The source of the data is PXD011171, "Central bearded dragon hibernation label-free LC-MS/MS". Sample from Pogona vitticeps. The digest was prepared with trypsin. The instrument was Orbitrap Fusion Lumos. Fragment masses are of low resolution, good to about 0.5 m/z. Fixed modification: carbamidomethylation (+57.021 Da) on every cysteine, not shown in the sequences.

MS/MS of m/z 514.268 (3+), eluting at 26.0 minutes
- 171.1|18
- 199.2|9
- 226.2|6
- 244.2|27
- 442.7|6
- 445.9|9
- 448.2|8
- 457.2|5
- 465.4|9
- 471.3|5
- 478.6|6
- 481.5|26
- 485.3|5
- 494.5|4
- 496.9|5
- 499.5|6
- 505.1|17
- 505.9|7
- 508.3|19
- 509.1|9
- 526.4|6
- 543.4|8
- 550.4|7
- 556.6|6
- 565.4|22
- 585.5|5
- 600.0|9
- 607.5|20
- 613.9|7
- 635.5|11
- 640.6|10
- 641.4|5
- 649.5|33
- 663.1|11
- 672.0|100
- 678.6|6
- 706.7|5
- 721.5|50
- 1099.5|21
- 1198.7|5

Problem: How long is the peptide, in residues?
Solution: It contains 13 residues.

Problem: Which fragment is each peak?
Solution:
244.2 y2 +PK
526.4 y5 +NPA
465.4 y8++ +QCD
543.4 y9++ +R
607.5 y10++ +K
672.0 y11++ +E
721.5 y12++ +V
481.5 y12+++
199.2 b2 +VV
565.4 b9++
613.9 b10++ +P
649.5 b11++ +A
226.2 y2-H2O
640.6 b11-H2O++
171.1 a2
663.1 y11-H2O++ or y11-NH3++

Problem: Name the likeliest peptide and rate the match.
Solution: VVEKRQCDNPAPK, 0.99

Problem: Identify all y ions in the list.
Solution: y2, y5, y8, y9, y10, y11 and y12.